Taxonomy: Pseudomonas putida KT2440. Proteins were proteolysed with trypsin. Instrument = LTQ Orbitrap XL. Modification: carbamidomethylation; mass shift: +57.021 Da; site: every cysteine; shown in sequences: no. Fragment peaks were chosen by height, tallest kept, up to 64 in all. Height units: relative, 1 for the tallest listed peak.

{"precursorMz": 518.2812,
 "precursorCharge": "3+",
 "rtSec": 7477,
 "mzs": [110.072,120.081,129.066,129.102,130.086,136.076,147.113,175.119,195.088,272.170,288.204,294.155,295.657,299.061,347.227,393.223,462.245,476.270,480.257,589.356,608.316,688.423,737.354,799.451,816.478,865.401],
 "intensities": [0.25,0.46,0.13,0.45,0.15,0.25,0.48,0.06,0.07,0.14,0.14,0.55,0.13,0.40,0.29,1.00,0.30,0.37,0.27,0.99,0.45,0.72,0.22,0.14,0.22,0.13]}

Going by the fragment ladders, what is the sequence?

Precursor (3+) at m/z 518.2812: neutral mass 1551.822 Da.

y series from the C-terminal end, starting value H2O + H+ (19.018):
y1 147.113: +128.095 = K
y3 347.227: +200.114 = maybe L/I + S, or T + V; order not shown
y4 476.270: +129.043 = E
y5 589.356: +113.086 = L/I
y6 688.423: +99.067 = V
y7 816.478: +128.055 = Q
Between the last y ion and the whole peptide (MH+): 736.35 = a gap (residues unknown)

b series read N-terminus first; origin at a proton (1.007):
b2 195.088: +194.081 = maybe G + H; order not shown
b3 294.155: +99.067 = V
b4 393.223: +99.068 = V
b5 480.257: +87.034 = S
b6 608.316: +128.059 = Q
b7 737.354: +129.038 = E

These singly charged ions give only part of the sequence: {194.081}VVSQEQVLE{200.114}K. L stands for leucine or isoleucine, which have the same mass.

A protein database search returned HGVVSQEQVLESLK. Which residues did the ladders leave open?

HG accounts for the 194.081 gap (calc. 194.080).
SL accounts for the 200.114 gap (calc. 200.116).
The whole peptide comes to 1551.826 Da, against 1551.822 measured.

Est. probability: 99%
Peak annotations: 147.113 (y1+) | 347.227 (y3+) | 476.270 (y4+) | 589.356 (y5+) | 688.423 (y6+) | 816.478 (y7+) | 195.088 (b2+) | 294.155 (b3+) | 393.223 (b4+) | 480.257 (b5+) | 608.316 (b6+) | 737.354 (b7+) | 129.102 (y1-H2O+) | 130.086 (y1-NH3+) | 799.451 (y7-NH3+) | 462.245 (b5-H2O+) | 295.657 (b6-H2O++) | 110.072 (immonium H)